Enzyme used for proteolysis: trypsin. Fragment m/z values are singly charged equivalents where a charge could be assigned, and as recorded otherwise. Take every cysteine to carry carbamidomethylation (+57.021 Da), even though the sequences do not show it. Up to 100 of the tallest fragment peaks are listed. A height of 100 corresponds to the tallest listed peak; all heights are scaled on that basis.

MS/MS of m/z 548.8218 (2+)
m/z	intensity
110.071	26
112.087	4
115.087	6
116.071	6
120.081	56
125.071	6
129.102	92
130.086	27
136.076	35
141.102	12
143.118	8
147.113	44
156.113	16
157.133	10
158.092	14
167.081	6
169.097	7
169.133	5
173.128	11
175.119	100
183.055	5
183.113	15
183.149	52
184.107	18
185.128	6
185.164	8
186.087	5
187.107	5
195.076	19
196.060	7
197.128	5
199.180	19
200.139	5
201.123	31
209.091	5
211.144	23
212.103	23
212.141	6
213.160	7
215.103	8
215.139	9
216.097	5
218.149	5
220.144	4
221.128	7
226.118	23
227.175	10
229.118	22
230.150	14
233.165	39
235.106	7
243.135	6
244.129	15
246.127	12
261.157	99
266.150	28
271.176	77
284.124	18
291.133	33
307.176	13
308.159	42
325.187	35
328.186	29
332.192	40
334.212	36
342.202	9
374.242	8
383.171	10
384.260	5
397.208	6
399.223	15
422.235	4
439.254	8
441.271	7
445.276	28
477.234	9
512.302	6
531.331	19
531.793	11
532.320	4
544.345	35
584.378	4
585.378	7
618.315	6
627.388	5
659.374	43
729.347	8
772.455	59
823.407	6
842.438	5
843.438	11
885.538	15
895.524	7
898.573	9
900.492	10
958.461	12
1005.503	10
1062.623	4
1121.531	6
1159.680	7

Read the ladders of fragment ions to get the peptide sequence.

Precursor record: m/z 548.8218 | charge 2+ | neutral mass 1095.629 Da.

y series, read from the C-terminus, starting from water plus a proton (19.018):
y1 147.113: +128.095 = K
y2 261.157: +114.044 = N
y3 332.192: +71.035 = A
y4 445.276: +113.084 = L/I
y5 544.345: +99.069 = V
y6 659.374: +115.029 = D
y7 772.455: +113.081 = L/I
y8 885.538: +113.083 = L/I
Delta mass, final y ion to intact peptide (MH+): 211.10 = possibly N + P (order not shown)

Reading from the N-terminal end, the b series starts at a proton (1.007):
b2 212.103: +211.096 = possibly N + P (order not shown)
b3 325.187: +113.084 = L/I

Result: {211.096}LLDVLANK, incomplete where a mass is shown. L stands for leucine or isoleucine, which have the same mass.

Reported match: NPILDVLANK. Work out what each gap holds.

NP weighs 211.096, for the gap of 211.096.
Total: 1095.629 Da calculated, 1095.629 Da from the precursor.

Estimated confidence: near certain
Fragment annotation: 129.102 (y(1)-H2O) | 130.086 (y(1)-NH3) | 147.113 (y(1)) | 184.107 (a(2)) | 195.076 (b(2)-NH3) | 212.103 (b(2)) | 244.129 (y(2)-NH3) | 261.157 (y(2)) | 307.176 (b(3)-H2O) | 308.159 (b(3)-NH3) | 325.187 (b(3)) | 328.186 (internal LDV) | 332.192 (y(3)) | 342.202 (internal ILD) | 399.223 (internal DVLA) | 439.254 (internal PILD) | 441.271 (internal ILDV) | 445.276 (y(4)) | 544.345 (y(5)) | 659.374 (y(6)) | 772.455 (y(7)) | 885.538 (y(8))